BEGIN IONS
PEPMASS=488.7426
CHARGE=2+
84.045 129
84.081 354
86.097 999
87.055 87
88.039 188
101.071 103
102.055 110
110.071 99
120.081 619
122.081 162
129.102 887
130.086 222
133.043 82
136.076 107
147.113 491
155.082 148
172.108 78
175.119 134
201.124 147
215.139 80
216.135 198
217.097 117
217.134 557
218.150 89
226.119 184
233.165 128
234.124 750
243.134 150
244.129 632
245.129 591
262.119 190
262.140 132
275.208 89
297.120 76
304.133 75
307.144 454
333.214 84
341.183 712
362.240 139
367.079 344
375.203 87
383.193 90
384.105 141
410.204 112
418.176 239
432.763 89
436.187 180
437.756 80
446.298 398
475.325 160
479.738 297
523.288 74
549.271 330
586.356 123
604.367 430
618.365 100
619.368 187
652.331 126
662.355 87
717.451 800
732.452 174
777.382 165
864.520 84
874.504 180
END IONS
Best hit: QADLLEC(+57.02)K
How sure: firm
Formula: C40H69N11O15S; Calculated mass: 975.4695 Da; Matched intensity: 37%; Backbone bonds with an ion: 6 of 7; Stretches of unproven order: Q1-A2
Peak assignments: y_1 +K (147.113), y_2 +C(+57.02) (307.144), y_3 +E (436.187), y_4 +L (549.271), y_5 +L (662.355), y_6 +D (777.382), y_1-H2O (129.102), y_1-NH3 (130.086), y_3-H2O (418.176), b_3-H2O (297.120), b_4-H2O (410.204), b_5-H2O (523.288), b_6-H2O (652.331), a_1 (101.071), a_2 (172.108), prec-H2O 2+ (479.738), Imm-E-H2O (84.045), Imm-K-NH3 (84.081), Imm-L/I (86.097), Imm-D (88.039), Imm-E (102.055), Imm-C(cam) (133.043)

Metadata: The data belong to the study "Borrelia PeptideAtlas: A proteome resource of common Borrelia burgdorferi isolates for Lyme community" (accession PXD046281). The origin of the sample is Borreliella burgdorferi. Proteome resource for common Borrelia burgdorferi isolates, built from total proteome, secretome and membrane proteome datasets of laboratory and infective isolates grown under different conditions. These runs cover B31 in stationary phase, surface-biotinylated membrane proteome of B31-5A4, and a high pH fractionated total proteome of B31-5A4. The sample: run type: fraction series; strain: B31-5A4; extract: total proteome, high pH reversed-phase fractionation; fraction: fraction 7.